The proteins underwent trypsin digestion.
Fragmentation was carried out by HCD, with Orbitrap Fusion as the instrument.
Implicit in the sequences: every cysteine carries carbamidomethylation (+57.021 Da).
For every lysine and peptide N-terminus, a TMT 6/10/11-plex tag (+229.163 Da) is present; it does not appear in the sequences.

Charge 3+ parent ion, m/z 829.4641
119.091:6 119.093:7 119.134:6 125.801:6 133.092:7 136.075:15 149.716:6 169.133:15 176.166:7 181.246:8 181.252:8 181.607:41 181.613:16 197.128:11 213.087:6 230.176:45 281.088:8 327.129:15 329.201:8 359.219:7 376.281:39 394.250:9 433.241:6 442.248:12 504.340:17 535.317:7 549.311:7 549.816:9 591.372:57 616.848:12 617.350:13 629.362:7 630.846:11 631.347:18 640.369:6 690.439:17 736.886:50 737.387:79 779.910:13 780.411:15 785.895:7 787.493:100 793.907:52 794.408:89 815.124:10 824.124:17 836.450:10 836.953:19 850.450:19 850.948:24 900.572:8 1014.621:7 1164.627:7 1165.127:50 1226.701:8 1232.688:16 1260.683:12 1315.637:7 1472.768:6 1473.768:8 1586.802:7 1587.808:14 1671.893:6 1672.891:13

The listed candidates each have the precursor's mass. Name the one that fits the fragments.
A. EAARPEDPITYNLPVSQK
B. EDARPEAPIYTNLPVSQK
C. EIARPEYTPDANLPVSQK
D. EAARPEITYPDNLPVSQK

EAARPEITYPDNLPVSQK, choice D. Matched b and y ions by option: 16 for A, 14 for B, 14 for C and 20 for D.

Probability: 0.99
Marked peaks:
imm(Y)	136.075
int. PV-CO	169.133
int. PV	197.128
int. PD	213.087
int. PDN	327.129
b(4)^2	329.201
b(1)	359.219
y(1)	376.281
y(5)^2	394.250
b(6)-H2O^2	433.241
b(6)^2	442.248
y(2)	504.340
b(8)^2	549.311
b(8)^2 isotope	549.816
y(3)	591.372
b(9)^2	630.846
b(4)-NH3	640.369
y(4)	690.439
b(11)^2	736.886
y(11)-NH3^2	737.387
y(5)	787.493
b(12)^2	793.907
b(12)^2 isotope	794.408
b(13)^2	850.450
b(13)^2 isotope	850.948
y(6)	900.572
y(7)	1014.621
y(9)	1226.701
a(9)	1232.688
b(9)	1260.683
b(11)	1472.768
y(11)-NH3	1473.768
b(12)	1586.802